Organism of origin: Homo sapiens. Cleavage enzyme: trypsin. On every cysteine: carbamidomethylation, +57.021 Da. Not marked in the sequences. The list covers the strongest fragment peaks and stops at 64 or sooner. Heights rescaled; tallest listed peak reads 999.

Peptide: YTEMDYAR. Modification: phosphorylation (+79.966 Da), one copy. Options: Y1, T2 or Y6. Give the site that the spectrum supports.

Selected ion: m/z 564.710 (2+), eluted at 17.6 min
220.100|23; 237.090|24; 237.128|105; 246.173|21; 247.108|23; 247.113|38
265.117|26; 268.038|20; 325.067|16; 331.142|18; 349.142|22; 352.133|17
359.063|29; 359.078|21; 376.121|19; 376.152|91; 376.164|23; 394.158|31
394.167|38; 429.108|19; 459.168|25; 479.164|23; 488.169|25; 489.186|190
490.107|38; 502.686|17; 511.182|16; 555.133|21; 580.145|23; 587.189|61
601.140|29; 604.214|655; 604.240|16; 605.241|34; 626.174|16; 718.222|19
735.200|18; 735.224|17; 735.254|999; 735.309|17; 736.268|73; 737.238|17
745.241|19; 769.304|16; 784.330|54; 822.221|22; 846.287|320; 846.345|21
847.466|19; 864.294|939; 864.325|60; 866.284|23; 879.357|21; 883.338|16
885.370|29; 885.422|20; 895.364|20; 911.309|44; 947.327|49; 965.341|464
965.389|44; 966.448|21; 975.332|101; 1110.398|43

The site is Y6, and the peptide is written YTEMDY[Phospho]AR. When tested against y4 at 604.214, y5 at 735.254 and y6 at 864.294, the placement at Y6 holds and the placement at T2 does not. A modification at Y6 accounts for y4 at 604.214, y5 at 735.254 and y6 at 864.294, whereas one at Y1 does not.

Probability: 99%
Marked peaks:
b2-H2O	247.108
b2	265.117
int(DY[Phospho])	359.063
b3-H2O	376.152
b3	394.158
y3	489.186
int(MDY[Phospho])	490.107
y4-NH3	587.189
y4	604.214
y5-NH3	718.222
y5	735.254
y6-H2O	846.287
y6	864.294
y7-H2O	947.327
y7	965.341